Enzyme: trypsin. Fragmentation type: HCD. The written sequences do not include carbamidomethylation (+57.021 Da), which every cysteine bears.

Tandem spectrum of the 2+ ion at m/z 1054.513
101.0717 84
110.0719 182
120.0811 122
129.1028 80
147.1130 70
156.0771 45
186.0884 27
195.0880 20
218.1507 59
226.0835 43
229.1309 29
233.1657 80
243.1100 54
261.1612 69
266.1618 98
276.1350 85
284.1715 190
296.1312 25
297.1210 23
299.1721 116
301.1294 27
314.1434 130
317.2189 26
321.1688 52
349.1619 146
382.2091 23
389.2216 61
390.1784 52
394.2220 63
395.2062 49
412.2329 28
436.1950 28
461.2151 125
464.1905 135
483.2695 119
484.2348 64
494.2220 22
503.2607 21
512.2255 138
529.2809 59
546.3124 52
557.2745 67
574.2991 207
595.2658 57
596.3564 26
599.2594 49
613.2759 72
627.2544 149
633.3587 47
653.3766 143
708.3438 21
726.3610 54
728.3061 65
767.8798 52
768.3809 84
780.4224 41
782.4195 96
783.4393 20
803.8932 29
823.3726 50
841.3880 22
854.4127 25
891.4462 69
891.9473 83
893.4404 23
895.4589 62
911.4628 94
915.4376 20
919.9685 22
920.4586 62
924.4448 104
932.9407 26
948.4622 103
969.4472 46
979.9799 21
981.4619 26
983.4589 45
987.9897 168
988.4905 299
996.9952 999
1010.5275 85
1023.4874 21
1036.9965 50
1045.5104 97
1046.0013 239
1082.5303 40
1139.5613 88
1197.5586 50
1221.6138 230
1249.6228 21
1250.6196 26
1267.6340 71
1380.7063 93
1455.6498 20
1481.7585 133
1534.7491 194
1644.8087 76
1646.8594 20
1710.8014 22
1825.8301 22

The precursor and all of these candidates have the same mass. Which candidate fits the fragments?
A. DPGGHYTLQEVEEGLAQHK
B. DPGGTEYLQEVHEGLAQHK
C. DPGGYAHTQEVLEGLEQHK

A fits best. Matched fragment ions of the b and y series: 26 for A, 14 for B and 8 for C.

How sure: near certain
Ions assigned: 996.9952: y18 2+ | 988.4905: y18-NH3 2+ | 1046.0013: precursor-NH3 2+ | 284.1715: y2 | 110.0719: immonium H | 987.9897: y18-H2O 2+ | 627.2544: b6 | 349.1619: internal PGGH | 653.3766: y6 | 512.2255: internal PGGHY | 464.1905: b5 | 1481.7585: y13 | 483.2695: y4 | 948.4622: y17 2+ | 266.1618: y2-H2O | 1045.5104: precursor-H2O 2+ | 782.4195: y7 | 911.4628: y8 | 1380.7063: y12 | 1139.5613: y10 | 1010.5275: y9 | 101.0717: immonium Q | 891.9473: y15 2+ isotope | 129.1028: y1-H2O | 1644.8087: y14 | 613.2759: internal PGGHYT | 1267.6340: y11 | 147.1130: y1 | 891.4462: y15 2+ | 728.3061: b7 | 394.2220: y3-H2O | 823.3726: b8-H2O | 1197.5586: b11 | 395.2062: y3-NH3 | 599.2594: a6 | 969.4472: b9 | 412.2329: y3 | 436.1950: a5 | 301.1294: internal HY | 596.3564: y5 | 1250.6196: y11-NH3 | 981.4619: b18 2+ | 893.4404: y8-H2O | 919.9685: y16 2+ | 841.3880: b8 | 1249.6228: y11-H2O | 1455.6498: b13 | 195.0880: internal GH